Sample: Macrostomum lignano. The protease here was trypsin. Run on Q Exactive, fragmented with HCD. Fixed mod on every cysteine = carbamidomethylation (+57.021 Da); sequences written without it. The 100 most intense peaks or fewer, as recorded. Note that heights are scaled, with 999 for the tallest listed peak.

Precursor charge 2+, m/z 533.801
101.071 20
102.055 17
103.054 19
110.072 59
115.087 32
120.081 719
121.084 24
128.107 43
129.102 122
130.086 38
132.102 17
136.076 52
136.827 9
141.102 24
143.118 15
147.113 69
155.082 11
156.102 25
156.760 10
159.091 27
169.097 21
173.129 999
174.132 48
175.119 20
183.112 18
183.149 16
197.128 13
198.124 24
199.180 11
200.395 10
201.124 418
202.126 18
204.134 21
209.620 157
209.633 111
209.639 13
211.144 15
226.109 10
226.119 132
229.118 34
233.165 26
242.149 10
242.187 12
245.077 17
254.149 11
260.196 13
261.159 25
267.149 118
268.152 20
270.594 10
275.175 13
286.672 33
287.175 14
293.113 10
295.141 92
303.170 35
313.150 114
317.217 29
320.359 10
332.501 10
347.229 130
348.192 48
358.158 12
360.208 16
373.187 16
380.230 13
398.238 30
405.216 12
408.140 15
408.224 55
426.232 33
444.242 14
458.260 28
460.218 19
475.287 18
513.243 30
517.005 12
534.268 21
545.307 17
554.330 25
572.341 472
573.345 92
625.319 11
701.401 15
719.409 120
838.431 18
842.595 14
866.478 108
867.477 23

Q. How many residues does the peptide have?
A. 9 residues.

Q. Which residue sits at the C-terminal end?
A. K, that is, lysine.

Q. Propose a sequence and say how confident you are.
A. SLFFPQSLK
Certainty: 99%

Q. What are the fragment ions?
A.
- 101.071: immonium Q
- 120.081: immonium F
- 121.084: immonium F iso1
- 129.102: y1-H2O
- 130.086: y1-NH3
- 147.113: y1
- 173.129: a2
- 174.132: a2 iso1
- 183.112: b2-H2O
- 198.124: internal-PQ-CO
- 201.124: b2
- 202.126: b2 iso1
- 226.119: internal-PQ
- 233.165: internal-LF-CO
- 242.187: y2-H2O
- 260.196: y2
- 261.159: internal-LF
- 286.672: y5^2
- 287.175: y5^2 iso1
- 295.141: internal-PQS-H2O
- 313.150: internal-PQS
- 347.229: y3
- 348.192: b3
- 360.208: y6^2
- 373.187: internal-FPQ
- 426.232: internal-PQSL
- 458.260: y4-NH3
- 460.218: internal-FPQS
- 475.287: y4
- 554.330: y5-H2O
- 572.341: y5
- 573.345: y5 iso1
- 701.401: y6-H2O
- 719.409: y6
- 866.478: y7
- 867.477: y7 iso1

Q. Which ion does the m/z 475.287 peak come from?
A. m/z: 475.287 | Ion: y4 | Description: the last 4 residues (QSLK), charge 1+